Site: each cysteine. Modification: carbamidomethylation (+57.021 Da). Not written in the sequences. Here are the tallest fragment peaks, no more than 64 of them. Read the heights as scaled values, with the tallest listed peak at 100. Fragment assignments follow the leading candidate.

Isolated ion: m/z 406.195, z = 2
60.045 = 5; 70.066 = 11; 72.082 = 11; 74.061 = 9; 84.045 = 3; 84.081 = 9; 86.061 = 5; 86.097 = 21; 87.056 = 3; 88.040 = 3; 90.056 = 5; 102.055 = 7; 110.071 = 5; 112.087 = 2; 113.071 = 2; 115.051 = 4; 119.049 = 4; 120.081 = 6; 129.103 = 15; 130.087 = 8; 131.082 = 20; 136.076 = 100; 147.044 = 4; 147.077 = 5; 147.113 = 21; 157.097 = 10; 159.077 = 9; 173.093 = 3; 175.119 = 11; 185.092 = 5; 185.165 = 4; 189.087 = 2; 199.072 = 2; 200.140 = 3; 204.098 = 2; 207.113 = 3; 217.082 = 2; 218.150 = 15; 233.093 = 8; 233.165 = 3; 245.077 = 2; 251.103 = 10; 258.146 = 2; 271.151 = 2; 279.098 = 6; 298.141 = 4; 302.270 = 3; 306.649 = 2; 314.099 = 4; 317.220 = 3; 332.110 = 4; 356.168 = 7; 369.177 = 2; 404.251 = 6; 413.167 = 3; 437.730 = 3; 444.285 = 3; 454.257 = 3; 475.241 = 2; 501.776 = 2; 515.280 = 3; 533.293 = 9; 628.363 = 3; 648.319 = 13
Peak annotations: 147.113 [y1 +K]; 218.150 [y2 +A]; 317.220 [y3 +V]; 404.251 [y4 +S]; 533.293 [y5 +E]; 648.319 [y6 +D]; 279.098 [b2 +YD]; 129.103 [y1-H2O]; 130.087 [y1-NH3]; 200.140 [y2-H2O]; 515.280 [y5-H2O]; 258.146 [y5-H2O 2+]; 251.103 [a2]; 189.087 [internal ES-CO]; 199.072 [internal ES-H2O]; 217.082 [internal ES]; 245.077 [internal DE]; 314.099 [internal DES-H2O]; 332.110 [internal DES]; 60.045 [imm(S)]; 72.082 [imm(V)]; 84.045 [imm(E-H2O)]; 84.081 [imm(K-NH3)]; 88.040 [imm(D)]; 102.055 [imm(E)]; 136.076 [imm(Y)]
Best candidate: YDESVAK
Reliability: 0.99
Could also be: nothing close
Molecular formula: C35H54N8O14; Calculated mass: 810.3759 Da; Intensity explained: 57%; Backbone bonds with an ion: 6 of 6; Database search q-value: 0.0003; From protein: Uncharacterized protein (Esi_0058_0051, D7G4S5); Residues: 15-21; Order taken from the database: none

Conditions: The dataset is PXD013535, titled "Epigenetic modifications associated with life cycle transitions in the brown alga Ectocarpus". The sample originates from Ectocarpus siliculosus. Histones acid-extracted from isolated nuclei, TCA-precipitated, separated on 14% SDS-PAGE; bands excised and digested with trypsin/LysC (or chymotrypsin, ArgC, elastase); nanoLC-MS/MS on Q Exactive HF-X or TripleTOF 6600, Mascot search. Sample details: strain: Ec32; material: histones from isolated nuclei; extract: acid-extracted histones, SDS-PAGE gel band, protease digest. Digested with trypsin. Instrument used: Q Exactive HF-X. Fragmentation used: HCD.